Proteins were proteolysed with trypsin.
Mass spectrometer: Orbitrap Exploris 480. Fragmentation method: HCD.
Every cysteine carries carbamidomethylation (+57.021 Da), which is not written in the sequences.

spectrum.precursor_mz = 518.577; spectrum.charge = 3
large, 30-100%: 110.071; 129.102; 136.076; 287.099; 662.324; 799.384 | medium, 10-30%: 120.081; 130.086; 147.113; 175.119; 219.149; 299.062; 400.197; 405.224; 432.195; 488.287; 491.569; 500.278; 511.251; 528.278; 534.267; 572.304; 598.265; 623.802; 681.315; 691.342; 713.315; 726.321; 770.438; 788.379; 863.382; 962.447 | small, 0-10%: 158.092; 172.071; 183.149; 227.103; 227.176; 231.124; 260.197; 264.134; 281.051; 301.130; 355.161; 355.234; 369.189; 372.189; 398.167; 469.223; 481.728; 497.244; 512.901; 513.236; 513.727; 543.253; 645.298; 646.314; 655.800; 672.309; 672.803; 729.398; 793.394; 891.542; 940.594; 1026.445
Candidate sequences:
#1 KDGNIYHQEFM[+15.9949]R (prob. 0.99)
Chemical formula: C67H100N20O21S
Explained intensity: 64%
Cleavages seen: 8 of 11
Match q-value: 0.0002
Peaks accounted for: immonium H 110.071, immonium F 120.081, immonium Y 136.076, y1-NH3 158.092, y1 175.119, b2-NH3 227.103, internal DGN 287.099, b4-NH3 398.167, y6-CH4SO²⁺ 400.197, y3-CH4SO 405.224, y6²⁺ 432.195, y3 469.223, y7-CH4SO²⁺ 481.728, precursor-CH4SO³⁺ 497.244, a5 500.278, b5-NH3 511.251, precursor-NH3³⁺ 512.901, precursor-NH3³⁺+i 513.236, y7²⁺ 513.727, b5 528.278, y4-CH4SO 534.267, b9²⁺ 543.253, y4 598.265, y10-CH4SO²⁺ 623.802, y10²⁺ 655.800, y5-CH4SO 662.324, y11-CH4SO²⁺ 681.315, b6 691.342, y11²⁺ 713.315, y5 726.321, y6-CH4SO 799.384, y6 863.382, y7-CH4SO 962.447, y7 1026.445